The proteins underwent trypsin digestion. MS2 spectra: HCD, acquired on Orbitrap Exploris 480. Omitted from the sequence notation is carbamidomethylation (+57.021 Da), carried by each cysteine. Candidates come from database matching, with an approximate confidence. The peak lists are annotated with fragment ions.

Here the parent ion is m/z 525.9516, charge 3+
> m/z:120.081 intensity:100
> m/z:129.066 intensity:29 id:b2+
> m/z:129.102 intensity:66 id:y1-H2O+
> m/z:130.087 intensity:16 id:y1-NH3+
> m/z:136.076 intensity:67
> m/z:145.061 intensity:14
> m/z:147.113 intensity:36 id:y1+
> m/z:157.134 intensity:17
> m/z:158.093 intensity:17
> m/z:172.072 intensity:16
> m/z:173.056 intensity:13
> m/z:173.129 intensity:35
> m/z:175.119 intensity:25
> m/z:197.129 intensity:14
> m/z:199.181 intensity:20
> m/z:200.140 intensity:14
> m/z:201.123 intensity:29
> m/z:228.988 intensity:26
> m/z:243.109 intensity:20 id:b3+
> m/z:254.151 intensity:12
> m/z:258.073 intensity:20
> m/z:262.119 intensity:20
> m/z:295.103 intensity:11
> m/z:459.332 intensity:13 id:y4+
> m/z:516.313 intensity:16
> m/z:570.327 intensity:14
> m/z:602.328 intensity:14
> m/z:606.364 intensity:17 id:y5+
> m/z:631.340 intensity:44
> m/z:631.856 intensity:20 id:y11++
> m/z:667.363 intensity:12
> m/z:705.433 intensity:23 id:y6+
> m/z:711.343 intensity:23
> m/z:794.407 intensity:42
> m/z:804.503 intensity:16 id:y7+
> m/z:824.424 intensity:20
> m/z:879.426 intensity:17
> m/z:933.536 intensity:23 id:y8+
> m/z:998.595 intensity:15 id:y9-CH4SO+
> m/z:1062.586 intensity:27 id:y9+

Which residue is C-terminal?
Lysine (K).

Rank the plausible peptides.
#1 AGNASLEEVVM[+15.9949]ALKK [confident, 99%]

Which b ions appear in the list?
b2 and b3.

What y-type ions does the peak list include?
y1, y4, y5, y6, y7, y8, y9 and y11.

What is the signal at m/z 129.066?
m/z 129.066 = b2+; the first 2 residues (AG), charge 1+.